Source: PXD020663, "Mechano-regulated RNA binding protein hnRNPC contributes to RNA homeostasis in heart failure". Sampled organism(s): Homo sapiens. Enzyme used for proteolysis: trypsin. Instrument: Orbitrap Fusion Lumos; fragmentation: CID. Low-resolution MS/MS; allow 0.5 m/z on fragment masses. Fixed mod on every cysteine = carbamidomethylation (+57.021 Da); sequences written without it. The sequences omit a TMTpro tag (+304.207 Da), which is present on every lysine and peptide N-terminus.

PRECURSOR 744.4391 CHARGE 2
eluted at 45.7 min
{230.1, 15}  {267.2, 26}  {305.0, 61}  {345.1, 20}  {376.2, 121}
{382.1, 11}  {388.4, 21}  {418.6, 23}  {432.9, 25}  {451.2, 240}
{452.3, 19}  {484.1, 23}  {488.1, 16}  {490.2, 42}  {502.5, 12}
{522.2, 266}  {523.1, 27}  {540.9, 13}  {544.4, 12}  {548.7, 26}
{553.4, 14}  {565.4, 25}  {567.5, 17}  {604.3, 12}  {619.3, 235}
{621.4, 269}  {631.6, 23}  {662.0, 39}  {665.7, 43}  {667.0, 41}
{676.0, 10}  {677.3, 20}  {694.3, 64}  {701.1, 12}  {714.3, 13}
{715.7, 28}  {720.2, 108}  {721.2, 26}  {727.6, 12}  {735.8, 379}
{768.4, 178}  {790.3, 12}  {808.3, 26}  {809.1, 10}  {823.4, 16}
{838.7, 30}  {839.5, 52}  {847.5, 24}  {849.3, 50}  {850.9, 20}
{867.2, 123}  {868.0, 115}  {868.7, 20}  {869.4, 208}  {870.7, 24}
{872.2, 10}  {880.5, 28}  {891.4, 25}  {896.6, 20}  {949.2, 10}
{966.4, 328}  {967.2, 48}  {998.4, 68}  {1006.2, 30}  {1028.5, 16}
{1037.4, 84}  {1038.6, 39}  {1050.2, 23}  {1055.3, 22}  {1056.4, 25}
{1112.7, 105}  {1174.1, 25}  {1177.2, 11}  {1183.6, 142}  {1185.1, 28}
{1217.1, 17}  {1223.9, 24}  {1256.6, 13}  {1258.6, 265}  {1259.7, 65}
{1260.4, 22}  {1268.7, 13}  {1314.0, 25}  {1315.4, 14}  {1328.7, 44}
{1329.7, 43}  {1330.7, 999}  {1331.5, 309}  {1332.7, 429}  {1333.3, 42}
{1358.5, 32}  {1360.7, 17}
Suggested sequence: ANETFVAK
ID confidence: 0.99
Also possible: none
Mods: only the fixed ones; Cleavages seen: 7 of 7; Organism: Homo sapiens; Specificity: one end was not made by the enzyme
Peak assignments: b1 (376.2) | y1 (451.2) | y1 isotope (452.3) | b2 (490.2) | y2 (522.2) | y2 isotope (523.1) | b3 (619.3) | y3 (621.4) | b4 (720.2) | b4 isotope (721.2) | prec-H2O++ (735.8) | y4 (768.4) | b5-H2O (849.3) | b5 (867.2) | y5 (869.4) | b6 (966.4) | b6 isotope (967.2) | y6 (998.4) | b7 (1037.4) | b7 isotope (1038.6) | y7 (1112.7)